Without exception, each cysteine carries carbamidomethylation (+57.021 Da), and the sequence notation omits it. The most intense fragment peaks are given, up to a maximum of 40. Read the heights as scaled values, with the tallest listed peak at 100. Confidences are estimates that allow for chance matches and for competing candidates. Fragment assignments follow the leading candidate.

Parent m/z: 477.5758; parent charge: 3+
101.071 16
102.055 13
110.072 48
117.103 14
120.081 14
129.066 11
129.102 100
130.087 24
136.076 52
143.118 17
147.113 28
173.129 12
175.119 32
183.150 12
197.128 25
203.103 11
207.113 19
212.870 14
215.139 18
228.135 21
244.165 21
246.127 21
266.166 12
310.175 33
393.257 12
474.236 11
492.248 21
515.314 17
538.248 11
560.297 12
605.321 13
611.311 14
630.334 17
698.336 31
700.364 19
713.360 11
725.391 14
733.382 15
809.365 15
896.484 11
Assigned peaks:
147.11: y1 +K
310.18: y2 +Y
611.31: y5 +DSV
698.34: y6 +S
492.25: b4
605.32: b5 +L
733.38: b6 +Q
129.10: y1-H2O
130.09: y1-NH3
809.37: y7-NH3
474.24: b4-H2O
101.07: imm. Q
102.06: imm. E
136.08: imm. Y
Ranking:
1) KAYELQSDSVYK (prob. 0.99)
Chemical formula: C64H99N15O22
Calculated mass: 1429.7089 Da
Error: -2.3 ppm
Intensity explained: 46%
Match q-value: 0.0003
Source protein: Nebulin (Neb, A0A571BF58)
Taxon: Mus musculus
Order not fixed by the main ion series: K1-E4, D8-V10

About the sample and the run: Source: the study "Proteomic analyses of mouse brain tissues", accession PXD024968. Biological source: Mus musculus. The study examines brain proteome changes in a creatine transporter (Slc6a8) knockout mouse model of creatine transporter deficiency and the effect of intranasal dodecyl creatine ester treatment. Label-free proteomics was done on cortex, hippocampus, cerebellum, brain stem and muscle from wild-type, vehicle-treated knockout and treated knockout mice (8 per group). This run set holds vehicle-treated knockout and wild-type mice. Peptides were produced with trypsin as the protease. Fragmentation was carried out by HCD, with Q Exactive HF as the instrument.